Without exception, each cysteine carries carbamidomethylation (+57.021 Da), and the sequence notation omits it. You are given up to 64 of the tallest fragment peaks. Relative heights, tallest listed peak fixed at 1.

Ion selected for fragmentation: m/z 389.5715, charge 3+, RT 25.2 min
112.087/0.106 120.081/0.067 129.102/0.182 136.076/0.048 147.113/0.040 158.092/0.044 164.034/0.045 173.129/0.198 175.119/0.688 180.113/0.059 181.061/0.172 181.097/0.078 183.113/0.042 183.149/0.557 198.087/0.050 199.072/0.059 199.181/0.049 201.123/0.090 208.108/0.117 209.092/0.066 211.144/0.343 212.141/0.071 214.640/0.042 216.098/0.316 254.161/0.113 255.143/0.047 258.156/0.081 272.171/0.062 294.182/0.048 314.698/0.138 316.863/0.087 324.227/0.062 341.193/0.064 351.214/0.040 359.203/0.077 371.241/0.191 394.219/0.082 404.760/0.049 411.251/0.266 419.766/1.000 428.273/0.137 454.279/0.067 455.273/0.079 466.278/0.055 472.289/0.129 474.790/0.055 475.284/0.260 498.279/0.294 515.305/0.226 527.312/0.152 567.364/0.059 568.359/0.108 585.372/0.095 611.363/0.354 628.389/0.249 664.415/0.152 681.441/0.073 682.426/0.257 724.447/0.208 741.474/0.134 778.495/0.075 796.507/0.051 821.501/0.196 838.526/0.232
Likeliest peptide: ISQPLLSPRR, probability 99%
Molecular formula: C51H91N17O14
Calculated monoisotopic mass: 1165.6931 Da
Explained intensity: 74%
Order taken from the database: P8-R9
Marked peaks:
m/z 112.087: R-NH3 immonium
m/z 158.092: y1-NH3
m/z 173.129: a2
m/z 175.119: y1
m/z 183.113: b2-H2O
m/z 183.149: internal PL-CO
m/z 198.087: internal SQ-H2O
m/z 201.123: b2
m/z 211.144: internal PL
m/z 214.640: y3²⁺
m/z 216.098: internal SQ
m/z 254.161: internal PR
m/z 258.156: y4²⁺
m/z 314.698: y5²⁺
m/z 324.227: internal PLL
m/z 341.193: internal SPR
m/z 371.241: y6²⁺
m/z 411.251: y3-NH3
m/z 419.766: y7²⁺
m/z 428.273: y3
m/z 454.279: internal LSPR
m/z 474.790: y8-H2O²⁺
m/z 475.284: y8-NH3²⁺
m/z 498.279: y4-NH3
m/z 515.305: y4
m/z 527.312: y9²⁺
m/z 611.363: y5-NH3
m/z 628.389: y5
m/z 664.415: internal PLLSPR
m/z 724.447: y6-NH3
m/z 741.474: y6
m/z 821.501: y7-NH3
m/z 838.526: y7

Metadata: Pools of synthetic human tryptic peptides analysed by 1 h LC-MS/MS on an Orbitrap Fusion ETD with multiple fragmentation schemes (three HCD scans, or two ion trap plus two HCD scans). Conditions of this sample: run type: standard. How were the ions fragmented? By HCD. No biological sample was used; the peptides were synthesised.